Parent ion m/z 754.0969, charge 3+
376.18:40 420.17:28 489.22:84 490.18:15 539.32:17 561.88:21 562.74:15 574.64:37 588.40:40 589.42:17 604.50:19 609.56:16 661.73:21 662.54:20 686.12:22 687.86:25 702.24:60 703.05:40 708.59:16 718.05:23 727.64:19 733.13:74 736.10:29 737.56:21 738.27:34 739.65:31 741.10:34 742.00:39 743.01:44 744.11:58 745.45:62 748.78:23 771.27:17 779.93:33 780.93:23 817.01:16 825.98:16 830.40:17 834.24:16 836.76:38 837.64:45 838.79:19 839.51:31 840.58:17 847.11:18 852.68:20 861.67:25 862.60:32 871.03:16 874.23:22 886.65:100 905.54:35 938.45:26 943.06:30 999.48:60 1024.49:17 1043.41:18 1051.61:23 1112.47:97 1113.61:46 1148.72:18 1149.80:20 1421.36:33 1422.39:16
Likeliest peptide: (tmt)-EENYSFLPLVHNVIK(tmt)
Chance of being right: 99%
PTMs: a TMT 6/10/11-plex tag on the N-terminus and a TMT 6/10/11-plex tag on K15 | Molecular formula: C100[13C]8H168N22[15N]2O28 | Error: +0.9 ppm | Observed mass: 2259.269 Da | Residues the ladder does not order: E1-N3, S5-F6
Explained peaks: 376.18 [y1]; 420.17 [y5++]; 489.22 [y2]; 490.18 [y2 isotope]; 574.64 [y8++]; 588.40 [y3]; 589.42 [y3 isotope]; 661.73 [b9++]; 702.24 [y4]; 748.78 [y11++]; 779.93 [b11++]; 830.40 [y12++]; 834.24 [b5-H2O]; 836.76 [b12++]; 839.51 [y5]; 840.58 [y5 isotope]; 886.65 [b13++]; 938.45 [y6]; 999.48 [b6]; 1051.61 [y7]; 1112.47 [b7]; 1113.61 [b7 isotope]; 1148.72 [y8]

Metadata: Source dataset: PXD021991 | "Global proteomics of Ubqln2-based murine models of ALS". The study's record names Homo sapiens and Mus musculus. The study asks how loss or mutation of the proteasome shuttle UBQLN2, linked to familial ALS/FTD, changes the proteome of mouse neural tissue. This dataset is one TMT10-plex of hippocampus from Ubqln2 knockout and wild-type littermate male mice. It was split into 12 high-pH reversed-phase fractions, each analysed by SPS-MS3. Sample details: material: hippocampus; tmt channels: Ubqln2 knockout and wild type littermates mixed; method: TMT10-plex SPS-MS3, Orbitrap Fusion; fraction: 1. Digest: trypsin. Method used for fragmentation: CID. MS2 resolution: low (0.5 m/z tolerance).